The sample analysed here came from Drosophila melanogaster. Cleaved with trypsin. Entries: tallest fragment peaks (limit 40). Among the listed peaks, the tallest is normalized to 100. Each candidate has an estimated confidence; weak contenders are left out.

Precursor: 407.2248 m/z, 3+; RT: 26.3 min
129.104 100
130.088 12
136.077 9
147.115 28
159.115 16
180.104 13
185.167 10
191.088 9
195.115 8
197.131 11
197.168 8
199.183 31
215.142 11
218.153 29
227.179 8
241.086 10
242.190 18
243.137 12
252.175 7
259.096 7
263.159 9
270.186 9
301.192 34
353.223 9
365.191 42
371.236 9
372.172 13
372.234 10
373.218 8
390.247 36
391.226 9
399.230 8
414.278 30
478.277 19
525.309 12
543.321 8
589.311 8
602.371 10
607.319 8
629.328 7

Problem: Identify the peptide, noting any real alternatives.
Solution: LKLEEEIM(ox)AK
Confidence: 0.98

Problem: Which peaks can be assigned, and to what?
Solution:
129.104  y1-H2O
130.088  y1-NH3
147.115  y1
218.153  y2
242.190  b2
301.192  y3-CH4SO
353.223  internal KLE-H2O
365.191  y3
371.236  internal KLE
414.278  y4-CH4SO
478.277  y4
543.321  y5-CH4SO
589.311  y5-H2O
607.319  y5

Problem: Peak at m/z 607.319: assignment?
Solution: The signal at m/z 607.319 is annotated y5: the last 5 residues (EIMAK), charge 1+.

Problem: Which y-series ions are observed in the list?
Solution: y1, y2, y3, y4 and y5.

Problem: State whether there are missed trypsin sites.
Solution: Missed sites: 1, after K2.

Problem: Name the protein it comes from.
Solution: Moesin/ezrin/radixin homolog 1 (Moe, P46150), residues 409 to 418 (shared; other genes: 1).